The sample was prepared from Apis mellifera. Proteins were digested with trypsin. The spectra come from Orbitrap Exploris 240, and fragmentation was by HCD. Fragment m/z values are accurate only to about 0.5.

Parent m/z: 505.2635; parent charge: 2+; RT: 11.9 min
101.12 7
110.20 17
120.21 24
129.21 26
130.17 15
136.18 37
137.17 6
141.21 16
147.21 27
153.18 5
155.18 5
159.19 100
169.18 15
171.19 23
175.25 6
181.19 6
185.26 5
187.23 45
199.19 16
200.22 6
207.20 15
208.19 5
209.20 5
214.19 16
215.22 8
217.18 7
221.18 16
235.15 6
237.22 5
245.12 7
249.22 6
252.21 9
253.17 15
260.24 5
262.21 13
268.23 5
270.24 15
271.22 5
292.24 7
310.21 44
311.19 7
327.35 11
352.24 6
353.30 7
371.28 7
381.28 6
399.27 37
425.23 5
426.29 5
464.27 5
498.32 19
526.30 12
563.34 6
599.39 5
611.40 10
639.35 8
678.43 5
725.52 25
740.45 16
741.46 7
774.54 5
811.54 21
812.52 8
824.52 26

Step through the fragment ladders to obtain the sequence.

From precursor m/z 505.2635 and charge 2+, the neutral mass comes to 1008.512 Da.

The y ladder begins at 19.018 (water plus a proton) and is read from the C-terminus:
y1 147.21: +128.19 = K/Q
y2 310.21: +163.00 = Y
y3 425.23: +115.02 = D
y4 526.30: +101.07 = T
y5 639.35: +113.05 = L/I
y6 740.45: +101.10 = T
y7 811.54: +71.09 = A
Delta mass, final y ion to intact peptide (MH+): 197.98 = perhaps P + T, or V + V (order unknown)

b series, N-terminal end first, starting from the mass of a proton (1.007):
b2 199.19: +198.18 = perhaps P + T, or V + V (order unknown)
b3 270.24: +71.05 = A
b4 371.28: +101.04 = T

That gives <gap 198.18>ATLTDY(K/Q); these steps do not settle the rest. L stands for leucine or isoleucine, which have the same mass.

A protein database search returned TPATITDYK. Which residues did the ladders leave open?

Gap 198.18 -> TP (198.100)
Total: 1008.513 Da calculated, 1008.512 Da from the precursor.

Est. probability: 99%
Peak assignments: 147.21 [y1], 310.21 [y2], 425.23 [y3], 526.30 [y4], 639.35 [y5], 740.45 [y6], 811.54 [y7], 199.19 [b2], 270.24 [b3], 371.28 [b4], 129.21 [y1-H2O], 292.24 [y2-H2O], 181.19 [b2-H2O], 252.21 [b3-H2O], 253.17 [b3-NH3], 353.30 [b4-H2O], 171.19 [a2], 136.18 [Y immonium], 741.46 [y6 13C], 812.52 [y7 13C]